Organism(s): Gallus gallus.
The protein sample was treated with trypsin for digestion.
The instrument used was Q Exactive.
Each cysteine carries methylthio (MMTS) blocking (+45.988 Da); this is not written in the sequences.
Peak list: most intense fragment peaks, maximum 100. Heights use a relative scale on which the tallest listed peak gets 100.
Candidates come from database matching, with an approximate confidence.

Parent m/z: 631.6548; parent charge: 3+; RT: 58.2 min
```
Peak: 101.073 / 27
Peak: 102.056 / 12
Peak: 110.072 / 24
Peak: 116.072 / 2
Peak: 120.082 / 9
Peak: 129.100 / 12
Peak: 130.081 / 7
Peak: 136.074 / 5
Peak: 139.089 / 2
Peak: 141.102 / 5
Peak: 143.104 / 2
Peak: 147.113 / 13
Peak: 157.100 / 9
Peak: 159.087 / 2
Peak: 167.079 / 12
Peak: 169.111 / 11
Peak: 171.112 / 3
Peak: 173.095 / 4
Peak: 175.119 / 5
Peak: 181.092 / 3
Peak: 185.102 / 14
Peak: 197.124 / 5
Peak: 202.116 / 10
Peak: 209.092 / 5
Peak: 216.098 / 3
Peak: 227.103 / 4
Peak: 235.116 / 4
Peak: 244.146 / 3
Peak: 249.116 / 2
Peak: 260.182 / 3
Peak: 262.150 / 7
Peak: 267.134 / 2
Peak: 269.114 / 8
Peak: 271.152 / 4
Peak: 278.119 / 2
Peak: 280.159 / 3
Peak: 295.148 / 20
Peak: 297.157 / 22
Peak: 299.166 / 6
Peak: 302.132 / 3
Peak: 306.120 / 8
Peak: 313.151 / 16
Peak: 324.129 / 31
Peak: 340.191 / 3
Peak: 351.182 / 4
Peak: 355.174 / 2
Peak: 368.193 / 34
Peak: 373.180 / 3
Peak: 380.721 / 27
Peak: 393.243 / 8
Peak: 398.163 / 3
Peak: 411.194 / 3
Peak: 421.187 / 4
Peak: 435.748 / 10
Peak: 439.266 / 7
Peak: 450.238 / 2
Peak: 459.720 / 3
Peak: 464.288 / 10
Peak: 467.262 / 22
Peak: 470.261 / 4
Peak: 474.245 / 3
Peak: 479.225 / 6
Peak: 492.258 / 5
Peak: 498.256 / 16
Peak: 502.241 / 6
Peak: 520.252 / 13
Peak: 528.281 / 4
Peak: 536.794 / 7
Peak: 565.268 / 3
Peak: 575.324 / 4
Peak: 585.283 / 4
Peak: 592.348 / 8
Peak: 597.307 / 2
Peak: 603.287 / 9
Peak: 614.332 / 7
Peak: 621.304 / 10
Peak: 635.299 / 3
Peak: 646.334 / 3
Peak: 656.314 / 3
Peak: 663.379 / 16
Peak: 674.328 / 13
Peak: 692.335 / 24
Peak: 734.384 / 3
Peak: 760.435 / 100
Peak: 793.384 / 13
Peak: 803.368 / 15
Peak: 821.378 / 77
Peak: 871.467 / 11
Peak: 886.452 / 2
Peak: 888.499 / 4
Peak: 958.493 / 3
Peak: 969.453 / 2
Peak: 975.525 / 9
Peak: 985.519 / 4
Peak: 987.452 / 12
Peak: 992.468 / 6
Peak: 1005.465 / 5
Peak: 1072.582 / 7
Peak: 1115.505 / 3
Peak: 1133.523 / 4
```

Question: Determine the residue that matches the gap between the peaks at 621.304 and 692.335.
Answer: The interval measures 71.031 and matches alanine (A), residue mass 71.037.

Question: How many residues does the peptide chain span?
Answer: Residue count: 18.

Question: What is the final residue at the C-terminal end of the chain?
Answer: K, lysine.

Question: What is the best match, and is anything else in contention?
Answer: EGHPVTAEPSQPAQAVFK
ID confidence: 0.99

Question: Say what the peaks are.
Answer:
m/z 147.11: y1+
m/z 464.29: y4+
m/z 592.35: y5+
m/z 663.38: y6+
m/z 760.44: y7+
m/z 380.72: y7++
m/z 888.50: y8+
m/z 975.53: y9+
m/z 1072.58: y10+
m/z 536.79: y10++
m/z 324.13: b3+
m/z 421.19: b4+
m/z 520.25: b5+
m/z 621.30: b6+
m/z 692.34: b7+
m/z 821.38: b8+
m/z 411.19: b8++
m/z 459.72: b9++
m/z 1005.47: b10+
m/z 1133.52: b11+
m/z 575.32: y5-NH3+
m/z 871.47: y8-NH3+
m/z 958.49: y9-NH3+
m/z 528.28: y10-NH3++
m/z 306.12: b3-H2O+
m/z 502.24: b5-H2O+
m/z 603.29: b6-H2O+
m/z 674.33: b7-H2O+
m/z 803.37: b8-H2O+
m/z 987.45: b10-H2O+
m/z 1115.51: b11-H2O+
m/z 102.06: a1+
m/z 492.26: a5+
m/z 793.38: a8+
m/z 171.11: int(AV)
m/z 209.09: int(EP-H2O)
m/z 216.10: int(SQ)
m/z 227.10: int(EP)
m/z 297.16: int(QPA)
m/z 302.13: int(TAE)
m/z 313.15: int(PSQ)
m/z 368.19: int(PAQA)
m/z 467.26: int(PAQAV)
m/z 498.26: int(PVTAE)
m/z 614.33: int(PAQAVF)
m/z 110.07: Imm-H
m/z 120.08: Imm-F

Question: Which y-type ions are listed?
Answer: y1, y4, y5, y6, y7, y8, y9 and y10.

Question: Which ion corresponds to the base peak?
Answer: The identity of the m/z 760.435 peak is y7+: the last 7 residues (PAQAVFK), charge 1+.